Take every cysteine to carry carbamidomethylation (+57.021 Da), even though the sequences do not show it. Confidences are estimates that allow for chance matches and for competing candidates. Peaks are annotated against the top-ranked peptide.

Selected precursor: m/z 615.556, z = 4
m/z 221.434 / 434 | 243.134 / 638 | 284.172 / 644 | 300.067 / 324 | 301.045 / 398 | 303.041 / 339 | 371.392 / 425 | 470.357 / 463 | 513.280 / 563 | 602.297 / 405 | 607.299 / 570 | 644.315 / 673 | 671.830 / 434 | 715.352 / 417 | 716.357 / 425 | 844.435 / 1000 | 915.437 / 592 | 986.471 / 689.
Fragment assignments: y(2) +HK (284.172), y(5) +AAS (513.280), y(6) +M (644.315), y(8) +SL (844.435), b(7) (715.352), b(9) +AE (915.437), b(10) +A (986.471), y(12)-H2O^2+ (607.299), y(13)-H2O^2+ (671.830), int LE (243.134)
Proposed sequence: KALEGTDAEAIESATQSLMAASHK
Estimated confidence: 90%
Mods: none | Monoisotopic mass: 2458.2010 Da | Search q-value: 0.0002 | Protein match: Chaperone protein DnaK (dnaK, A0A0K2GDF1) | Organism: Nitrospira moscoviensis | Neutral mass: 2458.195 Da | Stretches of unproven order: K1-D7, A8-E9, I11-Q16, S17-L18, A20-S22, H23-K24

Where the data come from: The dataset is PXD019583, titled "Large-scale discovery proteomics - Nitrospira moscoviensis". The sample was obtained from Nitrospira moscoviensis. Recorded for this sample: run type: fraction series; strain: M-1; genome: NZ_CP011801.1; material: cells; medium: NOB mineral salts medium with nitrite; setting: membrane bioreactor, steady state; extract: soluble protein fraction, high pH reversed-phase fractionated; fraction: high pH fraction 5. Proteolysis was carried out with trypsin. Data were collected on Q Exactive.